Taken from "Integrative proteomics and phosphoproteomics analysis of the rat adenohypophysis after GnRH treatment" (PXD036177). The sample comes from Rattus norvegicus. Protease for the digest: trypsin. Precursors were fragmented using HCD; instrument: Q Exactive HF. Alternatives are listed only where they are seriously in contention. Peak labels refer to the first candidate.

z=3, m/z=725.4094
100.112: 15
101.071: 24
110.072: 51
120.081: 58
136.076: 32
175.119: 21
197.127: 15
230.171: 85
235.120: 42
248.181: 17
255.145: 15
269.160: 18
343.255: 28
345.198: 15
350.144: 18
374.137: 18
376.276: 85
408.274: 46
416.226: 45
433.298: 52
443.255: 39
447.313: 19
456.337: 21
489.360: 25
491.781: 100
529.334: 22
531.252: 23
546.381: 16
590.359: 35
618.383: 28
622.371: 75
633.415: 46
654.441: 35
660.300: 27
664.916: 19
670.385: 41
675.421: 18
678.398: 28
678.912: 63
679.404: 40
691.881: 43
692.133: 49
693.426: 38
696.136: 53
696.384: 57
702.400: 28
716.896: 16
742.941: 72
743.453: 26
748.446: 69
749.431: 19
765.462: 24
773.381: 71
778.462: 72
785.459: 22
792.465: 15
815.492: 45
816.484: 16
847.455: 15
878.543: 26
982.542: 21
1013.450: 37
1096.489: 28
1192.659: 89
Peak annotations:
y1	376.276
y2	433.298
y3	546.381
y4	633.415
y5	748.446
y6^2	443.255
y7^2	491.781
b1	343.255
b3	618.383
b5	878.543
b8	1192.659
y11-H2O^2	696.384
internal DPH	350.144
immonium Q	101.071
immonium H	110.072
immonium F	120.081
tag ion	230.171
Ranking:
- (tmt)-LFQFLQADPHN(deam)SLGK(tmt): 99%
Mods: a TMT 6/10/11-plex tag on the N-terminus, deamidation on N11 and a TMT 6/10/11-plex tag on K15; Molecular formula: C95[13C]8H158N22[15N]2O27; Matched intensity: 37%; Bonds covered: 10 of 14; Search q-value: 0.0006; Protein: Enhancer of mRNA-decapping protein 4 (Edc4, Q3ZAV8); Observed mass: 2173.206 Da; Order not fixed by the main ion series: F2-Q3, F4-L5, Q6-D8